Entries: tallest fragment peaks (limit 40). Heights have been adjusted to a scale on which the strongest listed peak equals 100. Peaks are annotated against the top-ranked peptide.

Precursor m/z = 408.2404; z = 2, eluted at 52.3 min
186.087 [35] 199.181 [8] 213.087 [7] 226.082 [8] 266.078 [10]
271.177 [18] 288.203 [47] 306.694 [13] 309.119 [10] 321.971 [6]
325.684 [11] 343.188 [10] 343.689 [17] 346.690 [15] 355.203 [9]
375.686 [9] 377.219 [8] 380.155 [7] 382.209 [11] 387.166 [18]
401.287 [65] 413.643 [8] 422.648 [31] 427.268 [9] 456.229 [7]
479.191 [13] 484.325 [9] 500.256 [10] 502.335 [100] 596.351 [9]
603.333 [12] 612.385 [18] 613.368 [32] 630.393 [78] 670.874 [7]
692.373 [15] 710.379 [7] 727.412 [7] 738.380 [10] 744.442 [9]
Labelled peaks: 186.087 is b2; 271.177 is y2-NH3; 288.203 is y2; 306.694 is y5-H2O++; 401.287 is y3; 484.325 is y4-H2O; 502.335 is y4; 612.385 is y5-H2O; 613.368 is y5-NH3; 630.393 is y5; 727.412 is y6-NH3; 744.442 is y6
Rank 1: ANQTLLR (99%)
Modified residues: none
Theoretical neutral mass: 814.4661 Da
Bonds covered: 5 of 6
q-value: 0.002
Protein match: fructose-bisphosphate aldolase (fbaA, Q8KDJ7)
Protein's organism: Chlorobaculum tepidum
Precursor neutral mass: 814.466 Da
Specificity: one end was not made by the enzyme

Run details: The analysed material came from Chlorobaculum tepidum TLS. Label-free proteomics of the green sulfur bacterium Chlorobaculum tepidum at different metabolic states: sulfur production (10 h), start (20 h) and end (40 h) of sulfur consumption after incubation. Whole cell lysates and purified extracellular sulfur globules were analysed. Conditions of this sample: material: whole cell lysate; time: 40 hours post incubation. Digestion of the proteins employed trypsin. Fragmentation: HCD.